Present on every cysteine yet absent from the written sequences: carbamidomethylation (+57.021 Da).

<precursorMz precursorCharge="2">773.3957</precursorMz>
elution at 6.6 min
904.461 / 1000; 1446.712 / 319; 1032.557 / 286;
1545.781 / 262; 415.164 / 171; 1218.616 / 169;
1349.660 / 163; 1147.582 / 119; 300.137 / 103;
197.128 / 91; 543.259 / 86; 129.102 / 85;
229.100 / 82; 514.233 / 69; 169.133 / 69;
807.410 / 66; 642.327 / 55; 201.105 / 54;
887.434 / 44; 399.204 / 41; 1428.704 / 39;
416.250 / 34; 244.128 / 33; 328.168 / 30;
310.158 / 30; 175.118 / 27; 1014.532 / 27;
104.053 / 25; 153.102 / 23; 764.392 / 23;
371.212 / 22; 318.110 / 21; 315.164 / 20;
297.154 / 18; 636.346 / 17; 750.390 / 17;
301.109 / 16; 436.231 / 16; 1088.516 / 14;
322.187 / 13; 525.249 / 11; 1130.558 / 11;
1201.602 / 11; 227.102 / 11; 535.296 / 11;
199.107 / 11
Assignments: 175.118 is y1, 322.187 is y2, 436.231 is y3, 535.296 is y4, 636.346 is y5, 750.390 is y6, 807.410 is y7, 904.461 is y8, 1032.557 is y9, 1147.582 is y10, 1218.616 is y11, 1349.660 is y12, 1446.712 is y13, 197.128 is b2, 328.168 is b3, 399.204 is b4, 514.233 is b5, 642.327 is b6, 887.434 is y8-17, 1130.558 is y10-17, 1201.602 is y11-17, 1428.704 is y13-18, 310.158 is b3-18, 169.133 is a2, 371.212 is a4, 764.392 is precursor-18^2+, 1545.781 is precursor, 201.105 is internal PM-28, 229.100 is internal PM, 244.128 is internal DK, 300.137 is internal PMA, 315.164 is internal ADK, 318.110 is internal MAD, 415.164 is internal PMAD, 543.259 is internal PMADK, 104.053 is Imm-M
Assignment: VPMADKPGNTVNFR - 0.99
Molecular formula: C67H108N20O20S
Calculated monoisotopic mass: 1544.7769 Da
Explained intensity: 93%
Cleavages seen: 13 of 13
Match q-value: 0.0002

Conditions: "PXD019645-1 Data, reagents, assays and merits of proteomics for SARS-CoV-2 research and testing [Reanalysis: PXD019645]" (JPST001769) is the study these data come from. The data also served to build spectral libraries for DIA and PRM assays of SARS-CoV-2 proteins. Protein cleavage by trypsin. Instrument of acquisition: Orbitrap Fusion Lumos.